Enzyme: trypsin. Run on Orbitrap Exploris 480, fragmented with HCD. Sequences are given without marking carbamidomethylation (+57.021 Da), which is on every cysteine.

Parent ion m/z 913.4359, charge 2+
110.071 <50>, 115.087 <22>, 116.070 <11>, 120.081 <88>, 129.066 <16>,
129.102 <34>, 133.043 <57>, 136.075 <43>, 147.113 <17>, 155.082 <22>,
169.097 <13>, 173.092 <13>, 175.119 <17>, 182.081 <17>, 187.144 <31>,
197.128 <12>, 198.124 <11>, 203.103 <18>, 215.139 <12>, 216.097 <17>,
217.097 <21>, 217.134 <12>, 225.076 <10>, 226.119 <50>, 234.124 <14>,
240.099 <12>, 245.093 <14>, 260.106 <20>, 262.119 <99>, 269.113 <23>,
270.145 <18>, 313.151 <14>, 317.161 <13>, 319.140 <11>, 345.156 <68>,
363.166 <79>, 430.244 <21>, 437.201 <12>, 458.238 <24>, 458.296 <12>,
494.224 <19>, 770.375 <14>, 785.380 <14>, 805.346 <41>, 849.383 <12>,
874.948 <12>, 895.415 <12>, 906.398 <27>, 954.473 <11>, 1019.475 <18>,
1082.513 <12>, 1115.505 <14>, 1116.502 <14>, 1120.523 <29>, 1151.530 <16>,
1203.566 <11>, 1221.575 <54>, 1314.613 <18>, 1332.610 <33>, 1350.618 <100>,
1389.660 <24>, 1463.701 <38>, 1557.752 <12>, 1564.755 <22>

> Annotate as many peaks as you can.
mz,ion
182.081,y(1)
269.113,y(2)
437.201,y(4)
494.224,y(5)
805.346,y(8)
906.398,y(9)
1019.475,y(10)
1120.523,y(11)
1221.575,y(12)
1350.618,y(13)
1463.701,y(14)
1564.755,y(15)
262.119,b(2)
363.166,b(3)
1389.660,b(13)
1557.752,b(15)
1203.566,y(12)-H2O
1332.610,y(13)-H2O
245.093,b(2)-NH3
345.156,b(3)-H2O
458.238,b(4)-H2O
770.375,b(15)-H2O++
234.124,a(2)
155.082,GP internal
169.097,PA internal
187.144,TI-CO internal
197.128,TI-H2O internal
203.103,TT internal
215.139,TI internal
216.097,NT internal
226.119,GPA internal
313.151,SGPA internal
110.071,immonium H
120.081,immonium F
136.075,immonium Y

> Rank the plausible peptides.
FNTIETTLTHSSGPASY
Posterior probability: 0.99